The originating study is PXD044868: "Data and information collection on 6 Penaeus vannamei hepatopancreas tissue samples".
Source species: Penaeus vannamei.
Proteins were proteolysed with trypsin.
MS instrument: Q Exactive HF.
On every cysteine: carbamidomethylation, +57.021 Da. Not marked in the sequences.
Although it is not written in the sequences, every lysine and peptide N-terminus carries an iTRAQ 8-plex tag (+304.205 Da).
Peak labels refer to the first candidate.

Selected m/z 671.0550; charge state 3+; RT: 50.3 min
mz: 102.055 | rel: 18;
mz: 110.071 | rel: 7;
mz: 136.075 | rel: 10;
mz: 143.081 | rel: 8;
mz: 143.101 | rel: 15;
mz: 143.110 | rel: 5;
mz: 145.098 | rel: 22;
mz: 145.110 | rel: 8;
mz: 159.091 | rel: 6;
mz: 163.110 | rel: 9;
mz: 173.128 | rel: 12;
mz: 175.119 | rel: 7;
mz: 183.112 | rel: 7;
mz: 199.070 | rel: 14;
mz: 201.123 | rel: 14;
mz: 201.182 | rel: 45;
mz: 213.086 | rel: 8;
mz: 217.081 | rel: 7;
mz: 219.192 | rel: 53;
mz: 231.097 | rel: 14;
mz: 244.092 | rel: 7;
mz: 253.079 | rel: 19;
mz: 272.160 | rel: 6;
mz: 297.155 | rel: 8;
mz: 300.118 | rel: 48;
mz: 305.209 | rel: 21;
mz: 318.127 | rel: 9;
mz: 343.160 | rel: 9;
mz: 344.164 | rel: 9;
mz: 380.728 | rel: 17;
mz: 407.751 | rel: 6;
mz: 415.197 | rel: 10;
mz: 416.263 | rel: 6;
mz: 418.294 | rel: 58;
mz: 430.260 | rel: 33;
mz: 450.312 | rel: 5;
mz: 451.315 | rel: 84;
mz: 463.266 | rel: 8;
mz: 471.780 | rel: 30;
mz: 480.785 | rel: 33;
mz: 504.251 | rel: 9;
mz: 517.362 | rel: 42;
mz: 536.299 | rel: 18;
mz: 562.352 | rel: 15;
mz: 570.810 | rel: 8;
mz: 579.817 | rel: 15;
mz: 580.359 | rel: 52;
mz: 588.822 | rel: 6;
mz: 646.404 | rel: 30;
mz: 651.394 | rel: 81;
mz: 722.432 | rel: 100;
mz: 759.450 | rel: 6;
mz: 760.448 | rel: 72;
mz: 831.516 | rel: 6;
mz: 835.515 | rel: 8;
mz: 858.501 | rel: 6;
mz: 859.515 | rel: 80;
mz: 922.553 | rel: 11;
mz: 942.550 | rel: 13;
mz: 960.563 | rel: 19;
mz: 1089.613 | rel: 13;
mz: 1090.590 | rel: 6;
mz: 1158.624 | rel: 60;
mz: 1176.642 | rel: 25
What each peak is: 451.315 [y1], 580.359 [y2], 651.394 [y3], 722.432 [y4], 835.515 [y5], 922.553 [y6], 418.294 [b1], 517.362 [b2], 646.404 [b3], 760.448 [b4], 859.515 [b5], 960.563 [b6], 1089.613 [b7], 1176.642 [b8], 562.352 [y2-H2O], 942.550 [b6-H2O], 1158.624 [b8-H2O], 831.516 [a5], 143.081 [int. AA], 173.128 [int. VT-CO], 183.112 [int. VT-H2O], 199.070 [int. ES-H2O], 201.123 [int. VT], 213.086 [int. TE-H2O], 217.081 [int. ES], 231.097 [int. TE], 244.092 [int. EN], 272.160 [int. SIA], 300.118 [int. TES-H2O], 318.127 [int. TES], 343.160 [int. VEN], 102.055 [immonium E], 305.209 [cleaved tag]
Proposed sequence: IVENVTESIAAEK
Confidence: 0.99
PTMs: only the fixed ones
Molecular formula: C74[13C]14H151N21[15N]2O29
Monoisotopic mass: 2010.1458 Da
Precursor error: -1.3 ppm
Cleavages seen: 12 of 12
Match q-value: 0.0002
Species: Penaeus vannamei
Residues the ladder does not order: none